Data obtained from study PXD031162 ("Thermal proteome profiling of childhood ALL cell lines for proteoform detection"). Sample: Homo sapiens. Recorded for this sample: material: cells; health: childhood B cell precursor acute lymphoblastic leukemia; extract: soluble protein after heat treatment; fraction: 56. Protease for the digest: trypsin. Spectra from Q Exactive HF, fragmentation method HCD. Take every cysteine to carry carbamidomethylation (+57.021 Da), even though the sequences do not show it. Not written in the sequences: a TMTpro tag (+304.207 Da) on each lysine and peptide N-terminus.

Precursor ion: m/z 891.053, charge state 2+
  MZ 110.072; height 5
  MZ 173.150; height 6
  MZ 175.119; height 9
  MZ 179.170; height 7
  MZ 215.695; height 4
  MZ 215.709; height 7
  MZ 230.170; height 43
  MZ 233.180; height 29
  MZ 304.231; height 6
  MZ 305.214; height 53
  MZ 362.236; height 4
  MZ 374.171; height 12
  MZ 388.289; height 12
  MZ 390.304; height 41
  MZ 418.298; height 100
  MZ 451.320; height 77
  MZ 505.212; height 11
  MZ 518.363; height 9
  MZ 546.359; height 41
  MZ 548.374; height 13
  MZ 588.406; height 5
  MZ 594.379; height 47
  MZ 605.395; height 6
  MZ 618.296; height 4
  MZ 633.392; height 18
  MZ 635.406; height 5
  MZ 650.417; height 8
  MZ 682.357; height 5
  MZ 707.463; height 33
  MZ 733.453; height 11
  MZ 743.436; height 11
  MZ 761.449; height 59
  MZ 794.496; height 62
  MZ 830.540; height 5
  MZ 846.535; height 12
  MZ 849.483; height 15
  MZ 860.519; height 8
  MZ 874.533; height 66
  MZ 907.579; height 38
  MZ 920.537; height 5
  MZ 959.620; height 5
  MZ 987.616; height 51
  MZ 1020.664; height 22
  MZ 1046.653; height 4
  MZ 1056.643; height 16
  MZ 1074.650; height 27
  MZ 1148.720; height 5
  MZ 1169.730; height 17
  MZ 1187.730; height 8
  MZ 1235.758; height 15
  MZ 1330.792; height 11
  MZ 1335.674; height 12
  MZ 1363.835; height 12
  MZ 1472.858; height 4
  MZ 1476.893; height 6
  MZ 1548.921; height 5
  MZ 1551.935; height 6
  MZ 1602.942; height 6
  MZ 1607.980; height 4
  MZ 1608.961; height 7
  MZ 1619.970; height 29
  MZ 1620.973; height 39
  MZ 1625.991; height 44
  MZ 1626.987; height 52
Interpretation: LQSQLLSLE[+14.0157]K, 0.70 / LQSQLLSIE[+14.0157]K, 0.20
Precursor neutral mass: 1780.091 Da
What each peak is under the best match: 451.320 (y1), 594.379 (y2), 707.463 (y3), 794.496 (y4), 907.579 (y5), 1020.664 (y6), 1148.720 (y7), 1235.758 (y8), 418.298 (b1), 546.359 (b2), 633.392 (b3), 761.449 (b4), 874.533 (b5), 987.616 (b6), 1074.650 (b7), 1187.730 (b8), 1330.792 (b9), 743.436 (b4-H2O), 1056.643 (b7-H2O), 1169.730 (b8-H2O), 390.304 (a1), 518.363 (a2), 605.395 (a3), 733.453 (a4), 846.535 (a5), 959.620 (a6), 1046.653 (a7), 305.214 (whole tag)